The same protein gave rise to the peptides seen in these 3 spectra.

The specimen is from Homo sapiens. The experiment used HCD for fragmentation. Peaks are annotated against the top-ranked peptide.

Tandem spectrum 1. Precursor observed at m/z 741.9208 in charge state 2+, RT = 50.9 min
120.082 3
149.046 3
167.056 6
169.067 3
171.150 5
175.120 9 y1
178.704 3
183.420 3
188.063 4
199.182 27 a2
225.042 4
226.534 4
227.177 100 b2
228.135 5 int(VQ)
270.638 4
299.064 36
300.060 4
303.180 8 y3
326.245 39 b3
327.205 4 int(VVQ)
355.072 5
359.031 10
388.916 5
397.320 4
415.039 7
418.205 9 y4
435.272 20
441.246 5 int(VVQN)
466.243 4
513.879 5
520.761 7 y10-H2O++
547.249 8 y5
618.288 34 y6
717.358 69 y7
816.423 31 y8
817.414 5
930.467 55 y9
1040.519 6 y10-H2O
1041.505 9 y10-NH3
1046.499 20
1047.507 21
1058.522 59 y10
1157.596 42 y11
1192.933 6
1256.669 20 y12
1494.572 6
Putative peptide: LLVVQNVVAEDAGR
Confidence: 99%
Could also be: none close

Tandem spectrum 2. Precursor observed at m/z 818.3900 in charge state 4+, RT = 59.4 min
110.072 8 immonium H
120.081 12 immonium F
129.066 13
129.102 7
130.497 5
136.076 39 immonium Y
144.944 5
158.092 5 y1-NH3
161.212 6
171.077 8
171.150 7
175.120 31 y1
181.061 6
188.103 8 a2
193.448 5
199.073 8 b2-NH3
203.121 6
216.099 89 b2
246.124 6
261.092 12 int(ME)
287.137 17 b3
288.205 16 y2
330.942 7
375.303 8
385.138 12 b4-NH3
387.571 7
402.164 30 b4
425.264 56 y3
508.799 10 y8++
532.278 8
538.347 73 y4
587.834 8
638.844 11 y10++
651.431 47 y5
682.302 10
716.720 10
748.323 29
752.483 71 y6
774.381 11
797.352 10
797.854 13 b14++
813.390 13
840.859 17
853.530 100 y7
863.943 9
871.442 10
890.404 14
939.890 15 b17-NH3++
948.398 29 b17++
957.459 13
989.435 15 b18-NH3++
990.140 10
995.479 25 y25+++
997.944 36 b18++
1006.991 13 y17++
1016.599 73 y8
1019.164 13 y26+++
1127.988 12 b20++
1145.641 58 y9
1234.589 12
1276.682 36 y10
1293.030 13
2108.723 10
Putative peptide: TNADMENFVHVHAQDGEVMEYTTILHLR
Confidence: 99%
Could also be: none close

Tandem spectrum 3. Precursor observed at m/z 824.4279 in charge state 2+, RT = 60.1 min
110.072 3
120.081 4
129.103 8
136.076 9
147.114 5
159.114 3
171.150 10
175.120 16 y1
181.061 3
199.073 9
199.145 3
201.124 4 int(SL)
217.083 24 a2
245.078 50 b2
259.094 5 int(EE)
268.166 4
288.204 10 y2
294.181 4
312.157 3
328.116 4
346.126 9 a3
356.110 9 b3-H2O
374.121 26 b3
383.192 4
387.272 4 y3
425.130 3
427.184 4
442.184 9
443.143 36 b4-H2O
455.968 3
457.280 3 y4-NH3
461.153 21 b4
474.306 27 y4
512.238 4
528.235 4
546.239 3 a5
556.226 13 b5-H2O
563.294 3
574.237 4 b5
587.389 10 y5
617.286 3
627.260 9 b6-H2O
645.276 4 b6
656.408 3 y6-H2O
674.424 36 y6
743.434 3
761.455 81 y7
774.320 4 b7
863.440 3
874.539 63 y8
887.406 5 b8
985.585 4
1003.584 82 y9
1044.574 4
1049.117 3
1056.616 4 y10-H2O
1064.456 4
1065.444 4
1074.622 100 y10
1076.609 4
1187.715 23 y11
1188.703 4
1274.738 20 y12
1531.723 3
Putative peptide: DEESLAELSSLSVLR
Confidence: 99%
Could also be: none close

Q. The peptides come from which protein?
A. Leucine-rich repeats and immunoglobulin-like domains protein 1 (LRIG1, Q96JA1).

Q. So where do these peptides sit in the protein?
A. DEESLAELSSLSVLR (323-337), TNADMENFVHVHAQDGEVMEYTTILHLR (538-565), LLVVQNVVAEDAGR (747-760).

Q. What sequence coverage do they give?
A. The peptides cover 57 of the 1093 residues, i.e. 5%.